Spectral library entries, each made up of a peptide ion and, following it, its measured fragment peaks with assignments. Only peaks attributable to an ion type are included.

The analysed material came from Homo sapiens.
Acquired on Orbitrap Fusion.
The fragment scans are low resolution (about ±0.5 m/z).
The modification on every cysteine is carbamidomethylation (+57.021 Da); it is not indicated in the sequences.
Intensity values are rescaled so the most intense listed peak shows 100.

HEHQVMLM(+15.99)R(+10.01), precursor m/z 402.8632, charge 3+
185.07(53) (y1)
211.14(52) (b5 3+)
239.08(11) (a2)
266.46(55) (b4 2+)
267.13(54) (b2)
314.09(7) (y2-H2O)
316.10(8) (b5 2+)
332.12(7) (y2)
386.13(100) (b3-H2O)
387.15(23) (b3-H2O iso1)
445.18(14) (y3)
511.61(10) (b8 2+)
532.20(20) (b4)
576.32(16) (y4)
631.28(8) (b5)
Certainty: 0.99